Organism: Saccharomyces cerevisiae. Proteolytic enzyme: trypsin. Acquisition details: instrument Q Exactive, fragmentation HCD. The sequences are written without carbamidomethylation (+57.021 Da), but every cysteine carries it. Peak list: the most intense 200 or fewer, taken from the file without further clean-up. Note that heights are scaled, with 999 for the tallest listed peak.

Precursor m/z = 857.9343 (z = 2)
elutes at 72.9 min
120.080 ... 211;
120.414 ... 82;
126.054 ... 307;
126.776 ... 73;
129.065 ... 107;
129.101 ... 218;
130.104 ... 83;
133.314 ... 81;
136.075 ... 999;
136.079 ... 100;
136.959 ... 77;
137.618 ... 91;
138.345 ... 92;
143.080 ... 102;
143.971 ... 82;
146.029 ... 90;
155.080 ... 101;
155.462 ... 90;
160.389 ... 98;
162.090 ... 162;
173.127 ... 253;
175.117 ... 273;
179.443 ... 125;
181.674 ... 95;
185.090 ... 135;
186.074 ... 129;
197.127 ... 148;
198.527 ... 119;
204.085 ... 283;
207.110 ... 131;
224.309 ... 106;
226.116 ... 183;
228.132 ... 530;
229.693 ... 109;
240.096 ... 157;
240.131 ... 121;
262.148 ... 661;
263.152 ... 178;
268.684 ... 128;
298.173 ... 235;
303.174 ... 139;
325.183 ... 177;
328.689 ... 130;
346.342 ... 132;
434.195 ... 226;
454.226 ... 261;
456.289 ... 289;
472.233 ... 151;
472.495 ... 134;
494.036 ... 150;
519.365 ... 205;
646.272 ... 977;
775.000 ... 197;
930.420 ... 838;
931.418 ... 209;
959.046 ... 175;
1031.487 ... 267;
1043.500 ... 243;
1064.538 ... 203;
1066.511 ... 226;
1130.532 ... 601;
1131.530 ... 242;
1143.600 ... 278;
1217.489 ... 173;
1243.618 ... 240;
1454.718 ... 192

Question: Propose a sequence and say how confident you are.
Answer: AAESLISLANVPDGDSR, probability 0.99

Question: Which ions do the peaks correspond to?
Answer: [(143.080, "b2"), (175.117, "y1"), (262.148, "y2"), (263.152, "y2 isotope"), (434.195, "y4"), (454.226, "b5-H2O"), (472.233, "b5"), (646.272, "y6"), (930.420, "y9"), (931.418, "y9 isotope"), (1043.500, "y10"), (1130.532, "y11"), (1131.530, "y11 isotope"), (1243.618, "y12")]

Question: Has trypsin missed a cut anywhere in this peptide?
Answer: No missed sites.